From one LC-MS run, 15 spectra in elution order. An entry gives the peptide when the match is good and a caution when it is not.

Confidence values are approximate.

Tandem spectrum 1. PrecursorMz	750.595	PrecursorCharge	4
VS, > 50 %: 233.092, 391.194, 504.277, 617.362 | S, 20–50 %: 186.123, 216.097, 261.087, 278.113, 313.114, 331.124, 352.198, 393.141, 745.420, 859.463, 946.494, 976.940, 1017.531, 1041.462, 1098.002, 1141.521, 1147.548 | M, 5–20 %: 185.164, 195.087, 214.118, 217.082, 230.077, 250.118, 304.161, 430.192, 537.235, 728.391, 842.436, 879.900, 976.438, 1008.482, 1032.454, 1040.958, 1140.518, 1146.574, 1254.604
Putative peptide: YNDTNVVIEGHTDNTGTEASNQILSER + a sodium ion in place of a proton (+21.982 Da) (site open) 90%
Annotated peaks:
ion	m/z
internal NV-CO	186.123
internal GH	195.087
internal NV	214.118
internal TN	216.097
internal DT	217.082
internal ND	230.077
a(2)	250.118
b(2)-NH3	261.087
b(2)	278.113
y(2)	304.161
internal NDT-H2O	313.114
internal NDT	331.124
y(3)	391.194
b(3)	393.141
internal DTNV	430.192
y(4)	504.277
y(5)	617.362
y(6)-NH3	728.391
y(6)	745.420
y(7)-NH3	842.436
y(7)	859.463
y(8)	946.494
y(18)²⁺	976.438
y(18)²⁺ isotope	976.940
y(9)	1017.531
y(19)-NH3²⁺	1032.454
y(19)²⁺	1040.958
y(10)	1146.574

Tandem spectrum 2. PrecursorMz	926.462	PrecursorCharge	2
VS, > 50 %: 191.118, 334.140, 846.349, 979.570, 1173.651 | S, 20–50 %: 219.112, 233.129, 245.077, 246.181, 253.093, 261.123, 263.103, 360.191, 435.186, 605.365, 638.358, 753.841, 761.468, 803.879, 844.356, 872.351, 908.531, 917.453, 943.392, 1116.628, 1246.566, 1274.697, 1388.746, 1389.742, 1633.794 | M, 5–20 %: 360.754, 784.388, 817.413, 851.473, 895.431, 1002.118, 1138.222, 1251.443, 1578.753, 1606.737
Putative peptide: AFDENTGHAFRPYVVK via the M+1 peak 99%
PTMs: none | Intensity explained: 70% | Backbone bonds with an ion: 12 of 15 | Residues the ladder does not order: A1-F2, P12-Y13, V15-K16
Annotated peaks:
ion	m/z
a(2)	191.118
b(2)	219.112
internal PY-CO	233.129
internal DE	245.077
y(2)	246.181
internal PY	261.123
internal FD	263.103
b(3)	334.140
internal PYV	360.191
y(5)	605.365
b(13)²⁺	753.841
y(6)	761.468
a(8)	844.356
b(8)	872.351
y(7)	908.531
prec-NH3²⁺	917.453
b(9)	943.392
y(8)	979.570
y(9)	1116.628
y(10)	1173.651
b(11)	1246.566
y(11)	1274.697
y(12)	1388.746
y(12) isotope	1389.742

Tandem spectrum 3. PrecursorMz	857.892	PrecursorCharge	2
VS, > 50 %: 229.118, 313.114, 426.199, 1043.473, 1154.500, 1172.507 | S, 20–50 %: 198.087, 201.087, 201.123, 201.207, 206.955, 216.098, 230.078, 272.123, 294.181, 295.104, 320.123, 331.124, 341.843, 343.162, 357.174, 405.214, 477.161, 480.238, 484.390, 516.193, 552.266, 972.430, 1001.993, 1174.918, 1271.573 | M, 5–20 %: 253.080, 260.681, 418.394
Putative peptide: LDNTVEATTW[Dioxidation]EEFK 85%
PTMs: dioxidation on W10 | Intensity explained: 73% | Backbone bonds with an ion: 8 of 13 | Residues the ladder does not order: L1-D2, T8-W10, F13-K14
Annotated peaks:
ion	m/z
internal NT-H2O	198.087
internal EA	201.087
a(2)	201.123
internal NT	216.098
b(2)	229.118
internal DN	230.078
y(2)	294.181
internal DNT-H2O	313.114
internal TW[Dioxidation]	320.123
internal DNT	331.124
b(3)	343.162
y(3)-H2O	405.214
b(4)-H2O	426.199
internal W[Dioxidation]EE	477.161
y(4)	552.266
y(7)	972.430
y(8)	1043.473
y(9)-H2O	1154.500
y(9)	1172.507
y(10)	1271.573

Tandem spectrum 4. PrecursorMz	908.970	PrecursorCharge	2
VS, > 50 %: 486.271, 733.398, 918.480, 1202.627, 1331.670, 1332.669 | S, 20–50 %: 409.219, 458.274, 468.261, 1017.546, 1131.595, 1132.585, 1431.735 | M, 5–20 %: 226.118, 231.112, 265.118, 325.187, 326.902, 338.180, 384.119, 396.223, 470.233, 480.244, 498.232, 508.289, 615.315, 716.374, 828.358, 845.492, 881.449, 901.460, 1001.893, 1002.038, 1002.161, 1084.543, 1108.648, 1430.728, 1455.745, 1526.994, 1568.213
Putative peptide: [Glu->pyro-Glu]-EFKVEANVGQPQVAYR 70%
Annotated peaks:
ion	m/z
internal QP	226.118
a(2)	231.112
internal PQV	325.187
y(2)	338.180
internal PQVA	396.223
y(3)	409.219
a(4)	458.274
b(4)-H2O	468.261
b(9)-NH3²⁺	470.233
b(4)	486.271
y(4)	508.289
b(5)	615.315
y(6)-NH3	716.374
y(6)	733.398
b(8)-H2O	881.449
y(8)-NH3	901.460
y(8)	918.480
y(9)	1017.546
b(10)	1084.543
y(10)	1131.595
y(11)	1202.627
y(12)	1331.670
y(12) isotope	1332.669
y(13)	1430.728
y(13) isotope	1431.735

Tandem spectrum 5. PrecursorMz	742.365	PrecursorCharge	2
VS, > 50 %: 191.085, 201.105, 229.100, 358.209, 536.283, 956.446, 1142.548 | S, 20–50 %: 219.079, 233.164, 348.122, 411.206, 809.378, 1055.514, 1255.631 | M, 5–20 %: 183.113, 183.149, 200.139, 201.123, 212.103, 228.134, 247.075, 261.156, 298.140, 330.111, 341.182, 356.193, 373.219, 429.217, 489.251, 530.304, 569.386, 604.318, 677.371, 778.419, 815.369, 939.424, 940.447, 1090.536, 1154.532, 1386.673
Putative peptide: PMLSVFGTDYPTR 99%
PTMs: none | Intensity explained: 58% | Backbone bonds with an ion: 8 of 12 | Residues the ladder does not order: G7-D9, P11-R13
Annotated peaks:
ion	m/z
internal LS-H2O	183.113
a(2)	201.105
internal LS	201.123
b(2)	229.100
y(3)-NH3	356.193
y(3)	373.219
b(4)-H2O	411.206
b(4)	429.217
y(4)	536.283
y(7)	809.378
y(8)-NH3	939.424
y(8)	956.446
y(9)	1055.514
y(10)	1142.548
y(11)	1255.631
y(12)	1386.673

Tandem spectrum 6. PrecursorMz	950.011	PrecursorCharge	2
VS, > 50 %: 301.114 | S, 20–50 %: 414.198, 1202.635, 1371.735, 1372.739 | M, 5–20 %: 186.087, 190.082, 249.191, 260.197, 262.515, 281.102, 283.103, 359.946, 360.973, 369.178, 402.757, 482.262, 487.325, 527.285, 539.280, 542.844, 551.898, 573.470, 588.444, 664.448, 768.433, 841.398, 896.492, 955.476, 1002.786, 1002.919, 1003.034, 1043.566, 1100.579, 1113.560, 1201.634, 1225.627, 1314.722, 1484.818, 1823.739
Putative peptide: DGQILGLTGFGASGHQVLK via the M+1 peak 99%
PTMs: none | Intensity explained: 67% | Backbone bonds with an ion: 11 of 18 | Residues the ladder does not order: D1-Q3, G11-A12, S13-H15, Q16-V17, L18-K19
Annotated peaks:
ion	m/z
internal GQ	186.087
y(2)	260.197
b(3)-H2O	283.103
b(3)	301.114
b(4)	414.198
y(4)	487.325
b(5)	527.285
y(7)	768.433
y(9)	896.492
y(10)	1043.566
y(11)	1100.579
b(12)-NH3	1113.560
y(12)	1201.634
y(12) isotope	1202.635
y(13)	1314.722
y(14)	1371.735
y(14) isotope	1372.739
y(15)	1484.818

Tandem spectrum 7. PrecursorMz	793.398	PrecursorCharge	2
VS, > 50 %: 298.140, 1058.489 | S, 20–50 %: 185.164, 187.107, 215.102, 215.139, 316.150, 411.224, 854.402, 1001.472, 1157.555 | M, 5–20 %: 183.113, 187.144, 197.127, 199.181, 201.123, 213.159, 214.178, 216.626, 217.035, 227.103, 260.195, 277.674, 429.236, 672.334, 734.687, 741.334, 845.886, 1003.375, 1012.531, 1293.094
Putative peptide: DVTLVGFGTFTTGDR 90%
PTMs: none | Intensity explained: 81% | Backbone bonds with an ion: 6 of 14 | Termini: one end was not made by the enzyme | Residues the ladder does not order: D1-V2, G8-R15
Annotated peaks:
ion	m/z
internal VT-H2O	183.113
internal LV-CO	185.164
a(2)	187.107
internal TL-CO	187.144
internal TL-H2O	197.127
internal VT	201.123
internal LV	213.159
b(2)	215.102
internal TL	215.139
b(3)-H2O	298.140
b(3)	316.150
b(4)-H2O	411.224
b(4)	429.236
y(8)	854.402
y(9)	1001.472
y(10)	1058.489
y(11)	1157.555

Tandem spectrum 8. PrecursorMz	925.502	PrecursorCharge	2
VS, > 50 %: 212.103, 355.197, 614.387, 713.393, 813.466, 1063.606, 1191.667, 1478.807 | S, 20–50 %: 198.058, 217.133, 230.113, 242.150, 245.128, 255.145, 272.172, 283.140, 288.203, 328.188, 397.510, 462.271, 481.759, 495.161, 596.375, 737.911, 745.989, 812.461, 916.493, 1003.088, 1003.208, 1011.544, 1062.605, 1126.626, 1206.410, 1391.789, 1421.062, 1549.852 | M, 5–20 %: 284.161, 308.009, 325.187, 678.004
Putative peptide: GATAASSLQ[Deamidated]HLVGELAAPR 80% or GATAASSLQHLVGELAAPR via the M+1 peak 10%
Either deamidation, or the instrument picked a heavier isotope.
Annotated peaks (best match):
ion	m/z
b(3)-H2O	212.103
b(3)	230.113
y(2)-NH3	255.145
y(2)	272.172
b(4)-H2O	283.140
y(7)	713.393
y(8)	812.461
prec-H2O²⁺	916.493
y(10)	1062.605
y(14)	1478.807
y(15)	1549.852

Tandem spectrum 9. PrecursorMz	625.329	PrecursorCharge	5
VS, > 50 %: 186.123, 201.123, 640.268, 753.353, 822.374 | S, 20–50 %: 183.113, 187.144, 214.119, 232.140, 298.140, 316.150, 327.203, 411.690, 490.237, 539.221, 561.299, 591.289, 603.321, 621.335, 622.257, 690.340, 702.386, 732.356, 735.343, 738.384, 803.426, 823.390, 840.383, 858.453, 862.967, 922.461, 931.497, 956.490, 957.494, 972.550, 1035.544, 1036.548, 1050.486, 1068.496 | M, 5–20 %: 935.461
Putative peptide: ATGSITHSAYASLHEELRPGDLLVLNNSR via the M+1 peak 60%
Annotated peaks:
ion	m/z
y(4)	490.237
y(5)	603.321
y(16)³⁺	621.335
b(14)-H2O²⁺	690.340
y(6)	702.386
y(15)²⁺	862.967
y(16)²⁺	931.497

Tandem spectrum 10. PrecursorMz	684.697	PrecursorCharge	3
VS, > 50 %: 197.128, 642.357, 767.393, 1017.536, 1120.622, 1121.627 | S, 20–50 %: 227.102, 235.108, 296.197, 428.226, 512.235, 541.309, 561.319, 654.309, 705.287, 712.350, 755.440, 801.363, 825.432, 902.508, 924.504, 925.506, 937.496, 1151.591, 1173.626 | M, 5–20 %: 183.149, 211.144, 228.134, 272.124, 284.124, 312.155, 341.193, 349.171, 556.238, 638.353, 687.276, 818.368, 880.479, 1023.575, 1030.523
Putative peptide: TQSEAGMIIPVVITVYSDK via the M+1 peak 99%
PTMs: none | Intensity explained: 38% | Backbone bonds with an ion: 9 of 18 | Residues the ladder does not order: T1-M7, T14-V15, S17-K19
Annotated peaks:
ion	m/z
internal PVV	296.197
y(3)	349.171
y(4)	512.235
b(6)-H2O	556.238
b(7)-H2O	687.276
b(7)	705.287
y(6)	712.350
b(8)	818.368
y(7)	825.432
y(8)	924.504
y(8) isotope	925.506
y(9)	1023.575
y(10)	1120.622
y(10) isotope	1121.627

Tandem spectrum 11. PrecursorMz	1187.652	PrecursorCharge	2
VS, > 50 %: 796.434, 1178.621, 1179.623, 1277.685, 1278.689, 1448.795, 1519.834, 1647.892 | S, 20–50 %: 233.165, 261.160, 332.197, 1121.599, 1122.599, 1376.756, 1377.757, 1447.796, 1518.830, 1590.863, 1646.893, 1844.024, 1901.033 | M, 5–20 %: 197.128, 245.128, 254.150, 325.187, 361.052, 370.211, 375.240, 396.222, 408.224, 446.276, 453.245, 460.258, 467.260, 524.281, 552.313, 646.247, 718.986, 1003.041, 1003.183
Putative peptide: FLAAAGPVGAAAVVGPVEPFYLTR via the M+1 peak 90%
PTMs: none | Intensity explained: 78% | Backbone bonds with an ion: 11 of 23 | Residues the ladder does not order: F1-L2, A4-V8, G9-A10, P16-E18, P19-F20, Y21-R24
Annotated peaks:
ion	m/z
a(2)	233.165
internal GPV	254.150
b(2)	261.160
internal AGPV	325.187
b(3)	332.197
internal PVGAA	396.222
internal PVGAAA	467.260
y(4)	552.313
y(6)	796.434
y(9)	1121.599
y(9) isotope	1122.599
y(10)	1178.621
y(10) isotope	1179.623
y(11)	1277.685
y(11) isotope	1278.689
y(12)	1376.756
y(12) isotope	1377.757
y(13)	1447.796
y(13) isotope	1448.795
y(14)	1518.830
y(14) isotope	1519.834
y(16)	1646.893
y(16) isotope	1647.892

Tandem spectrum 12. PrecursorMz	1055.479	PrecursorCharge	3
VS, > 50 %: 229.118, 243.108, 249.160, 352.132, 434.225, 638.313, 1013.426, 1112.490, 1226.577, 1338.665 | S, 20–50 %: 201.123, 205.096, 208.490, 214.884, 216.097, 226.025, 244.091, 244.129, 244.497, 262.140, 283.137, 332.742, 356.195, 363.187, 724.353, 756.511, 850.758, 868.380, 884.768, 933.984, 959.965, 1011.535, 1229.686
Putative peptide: GFM[Oxidation]MGANDERENTLNQLLVEMDGFATDK via the M+2 peak 80% or GFMM[Oxidation]GANDERENTLNQLLVEMDGFATDK via the M+2 peak 5%
These differ only in where the modification sits.
Annotated peaks (best match):
ion	m/z
b(2)	205.096
internal GAN	243.108
y(2)-H2O	244.129
y(2)	262.140
b(3)	352.132
internal LNQ	356.195
y(3)	363.187
y(4)	434.225
y(6)	638.313
y(9)	1013.426
y(10)	1112.490
y(12)	1338.665

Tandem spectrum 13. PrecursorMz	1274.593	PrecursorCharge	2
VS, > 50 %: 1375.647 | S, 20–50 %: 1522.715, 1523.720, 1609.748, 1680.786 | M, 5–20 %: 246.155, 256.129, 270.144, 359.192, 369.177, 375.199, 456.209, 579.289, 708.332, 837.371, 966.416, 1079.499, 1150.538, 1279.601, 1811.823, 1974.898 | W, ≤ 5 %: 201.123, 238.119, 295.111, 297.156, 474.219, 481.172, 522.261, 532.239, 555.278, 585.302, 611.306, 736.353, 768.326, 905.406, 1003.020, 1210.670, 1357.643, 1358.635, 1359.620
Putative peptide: VSSLADYMASFPQALEEEGFEAR via the M+1 peak 99%
PTMs: none | Intensity explained: 85% | Backbone bonds with an ion: 15 of 22 | Residues the ladder does not order: V1-D6, P12-Q13, A22-R23
Annotated peaks:
ion	m/z
internal SL	201.123
y(2)	246.155
b(3)-H2O	256.129
internal YM	295.111
internal PQA	297.156
internal SSLA	359.192
y(3)	375.199
internal ADYM	481.172
y(4)	522.261
b(6)-H2O	555.278
y(5)	579.289
y(6)	708.332
b(7)	736.353
y(7)	837.371
y(8)	966.416
y(9)	1079.499
y(10)	1150.538
y(12)-H2O	1357.643
y(12)-H2O isotope	1358.635
y(12)	1375.647
y(13)	1522.715
y(13) isotope	1523.720
y(14)	1609.748
y(15)	1680.786
y(16)	1811.823
y(17)	1974.898

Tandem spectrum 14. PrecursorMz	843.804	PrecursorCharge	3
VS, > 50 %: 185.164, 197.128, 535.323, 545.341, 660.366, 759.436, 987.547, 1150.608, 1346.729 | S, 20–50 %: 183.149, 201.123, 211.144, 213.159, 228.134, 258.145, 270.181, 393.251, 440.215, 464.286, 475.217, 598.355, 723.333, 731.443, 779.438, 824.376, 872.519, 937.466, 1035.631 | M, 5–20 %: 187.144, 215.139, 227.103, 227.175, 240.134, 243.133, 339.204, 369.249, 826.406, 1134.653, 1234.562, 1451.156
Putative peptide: AVIGTGVILNGSTPVYDLVN[Deamidated]GTVLR 90%
PTMs: deamidation on N20 | Intensity explained: 45% | Backbone bonds with an ion: 8 of 24 | Residues the ladder does not order: A1-V7, I8-T13, P14-V15, G21-R25
Annotated peaks:
ion	m/z
internal TGV-H2O	240.134
internal TGV	258.145
internal VIG	270.181
internal PVYD	475.217
y(5)	545.341
b(7)	598.355
y(6)	660.366
y(7)	759.436
y(8)	872.519
y(9)	987.547
y(10)	1150.608
y(12)	1346.729

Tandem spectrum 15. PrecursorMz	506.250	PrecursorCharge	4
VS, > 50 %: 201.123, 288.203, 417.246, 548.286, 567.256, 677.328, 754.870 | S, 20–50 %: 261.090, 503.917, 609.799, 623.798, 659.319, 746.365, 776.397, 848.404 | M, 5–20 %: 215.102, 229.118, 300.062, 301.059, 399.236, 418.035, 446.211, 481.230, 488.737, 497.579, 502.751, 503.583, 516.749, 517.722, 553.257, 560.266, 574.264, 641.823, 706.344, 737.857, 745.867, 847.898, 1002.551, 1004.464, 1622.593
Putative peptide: VDIADPELLELVEMELR plus a calcium ion in place of two protons (+37.947 Da), site not determined 90%
Annotated peaks:
ion	m/z
internal DI-CO	201.123
b(2)	215.102
internal DI	229.118
internal EM	261.090
y(2)	288.203
y(3)-H2O	399.236
y(3)	417.246
y(4)	548.286
y(5)-H2O	659.319
y(5)	677.328
y(11)²⁺	706.344
y(12)-H2O²⁺	745.867
y(12)²⁺	754.870
y(6)	776.397
y(14)²⁺	847.898
b(9)	1004.464

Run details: Source species: Chlorobaculum tepidum TLS. Proteolytic enzyme: trypsin. The method of fragmentation was HCD.